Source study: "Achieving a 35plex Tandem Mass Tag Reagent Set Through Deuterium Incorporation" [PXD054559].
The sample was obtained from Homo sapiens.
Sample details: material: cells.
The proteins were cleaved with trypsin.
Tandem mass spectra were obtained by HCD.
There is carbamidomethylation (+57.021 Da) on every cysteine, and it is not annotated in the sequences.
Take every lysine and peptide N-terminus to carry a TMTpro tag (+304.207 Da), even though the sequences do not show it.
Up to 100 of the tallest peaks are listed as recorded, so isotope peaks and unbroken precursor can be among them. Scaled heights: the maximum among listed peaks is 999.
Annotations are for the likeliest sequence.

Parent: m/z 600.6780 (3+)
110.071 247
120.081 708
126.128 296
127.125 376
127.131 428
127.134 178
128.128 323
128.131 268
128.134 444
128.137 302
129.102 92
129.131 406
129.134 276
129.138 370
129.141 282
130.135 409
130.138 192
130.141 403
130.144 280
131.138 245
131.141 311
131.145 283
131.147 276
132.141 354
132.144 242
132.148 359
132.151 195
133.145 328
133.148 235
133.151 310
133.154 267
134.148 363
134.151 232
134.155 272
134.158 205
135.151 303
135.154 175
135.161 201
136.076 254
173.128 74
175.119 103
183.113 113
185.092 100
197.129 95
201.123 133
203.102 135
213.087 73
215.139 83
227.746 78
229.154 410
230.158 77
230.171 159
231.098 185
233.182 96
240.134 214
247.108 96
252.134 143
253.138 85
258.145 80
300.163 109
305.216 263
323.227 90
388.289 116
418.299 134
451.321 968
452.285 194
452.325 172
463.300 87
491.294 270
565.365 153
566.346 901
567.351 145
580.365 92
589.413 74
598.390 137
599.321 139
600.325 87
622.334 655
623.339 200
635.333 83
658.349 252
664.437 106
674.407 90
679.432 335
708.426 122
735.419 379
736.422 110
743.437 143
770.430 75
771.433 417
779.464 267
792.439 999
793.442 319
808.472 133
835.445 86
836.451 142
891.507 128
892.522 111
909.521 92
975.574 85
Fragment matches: 126.128: tag reporter; 127.125: tag reporter; 127.131: tag reporter; 127.134: tag reporter; 128.128: tag reporter; 128.131: tag reporter; 128.134: tag reporter; 128.137: tag reporter; 129.131: tag reporter; 129.134: tag reporter; 129.138: tag reporter; 129.141: tag reporter; 130.135: tag reporter; 130.138: tag reporter; 130.141: tag reporter; 130.144: tag reporter; 131.138: tag reporter; 131.141: tag reporter; 131.145: tag reporter; 131.147: tag reporter; 132.141: tag reporter; 132.144: tag reporter; 132.148: tag reporter; 132.151: tag reporter; 133.145: tag reporter; 133.148: tag reporter; 133.151: tag reporter; 133.154: tag reporter; 134.148: tag reporter; 134.151: tag reporter; 134.155: tag reporter; 134.158: tag reporter; 135.151: tag reporter; 135.154: tag reporter; 135.161: tag reporter; 240.134: int GVT-18; 258.145: int GVT; 305.216: tag ion; 451.321: y1; 452.325: y1 isotope; 463.300: a1; 491.294: b1; 566.346: y2; 567.351: y2 isotope; 622.334: b2; 623.339: b2 isotope; 679.432: y3; 735.419: b3; 736.422: b3 isotope; 792.439: b4; 793.442: b4 isotope; 808.472: y4; 891.507: b5; 909.521: y5
Matches:
1) WMIGVTEIDK - 0.99
Modified residues: only the fixed ones
Elemental formula: C70[13C]14H136N14[15N]4O22S
Calculated monoisotopic mass: 1799.0148 Da
Precursor mass error: -1.5 ppm
Explained intensity: 71%
Cleavages seen: 9 of 9
Protein: 1-acyl-sn-glycerol-3-phosphate acyltransferase delta (AGPAT4, Q9NRZ5)
Taxon: Homo sapiens
Residues the ladder does not order: none